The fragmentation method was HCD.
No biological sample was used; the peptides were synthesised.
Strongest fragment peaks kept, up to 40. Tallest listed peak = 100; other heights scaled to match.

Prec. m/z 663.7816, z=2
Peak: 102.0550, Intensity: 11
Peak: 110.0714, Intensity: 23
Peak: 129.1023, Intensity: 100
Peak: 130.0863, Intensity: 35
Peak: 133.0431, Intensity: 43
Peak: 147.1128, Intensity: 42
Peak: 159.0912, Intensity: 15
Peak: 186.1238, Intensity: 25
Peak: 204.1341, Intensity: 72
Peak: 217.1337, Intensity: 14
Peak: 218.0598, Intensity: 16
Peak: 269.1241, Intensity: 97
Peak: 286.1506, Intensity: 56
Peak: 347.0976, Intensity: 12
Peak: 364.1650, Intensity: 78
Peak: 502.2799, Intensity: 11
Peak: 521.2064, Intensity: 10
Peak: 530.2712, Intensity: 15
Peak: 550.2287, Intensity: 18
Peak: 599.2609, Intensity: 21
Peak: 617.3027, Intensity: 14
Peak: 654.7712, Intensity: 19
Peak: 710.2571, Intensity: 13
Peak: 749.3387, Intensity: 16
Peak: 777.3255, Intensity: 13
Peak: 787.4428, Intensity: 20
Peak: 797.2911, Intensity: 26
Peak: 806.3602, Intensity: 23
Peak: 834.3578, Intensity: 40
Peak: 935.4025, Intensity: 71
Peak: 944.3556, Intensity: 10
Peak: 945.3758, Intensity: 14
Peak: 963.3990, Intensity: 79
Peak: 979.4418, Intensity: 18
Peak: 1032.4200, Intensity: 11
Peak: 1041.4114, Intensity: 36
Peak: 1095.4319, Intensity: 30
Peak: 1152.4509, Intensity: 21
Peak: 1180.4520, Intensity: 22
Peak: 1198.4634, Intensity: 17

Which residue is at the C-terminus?
Residue: lysine (K).

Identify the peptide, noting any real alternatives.
* ERPFSC[Carbamidomethyl]GEC[Carbamidomethyl]GK: very high

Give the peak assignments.
- 129.1023: y1-H2O
- 269.1241: b2-NH3
- 963.3990: b8
- 364.1650: y3
- 204.1341: y2
- 935.4025: a8
- 286.1506: b2
- 133.0431: imm. C(cam)
- 147.1128: y1
- 834.3578: b7
- 1041.4114: y9
- 130.0863: y1-NH3
- 797.2911: y7
- 186.1238: y2-H2O
- 806.3602: a7
- 1180.4520: b10
- 1152.4509: a10
- 599.2609: y10²⁺
- 654.7712: parent-H2O²⁺
- 550.2287: y5
- 218.0598: int C[Carbamidomethyl]G
- 530.2712: b4
- 617.3027: b5
- 710.2571: y6
- 502.2799: a4
- 102.0550: a1
- 521.2064: y9²⁺
- 944.3556: y8

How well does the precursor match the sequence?
A theoretical m/z of 663.7819 puts the error at -0.5 ppm.

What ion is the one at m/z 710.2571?
It is y6 at m/z 710.2571: the last 6 residues (CGECGK), charge 1+.

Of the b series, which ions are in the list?
b2, b4, b5, b7, b8 and b10.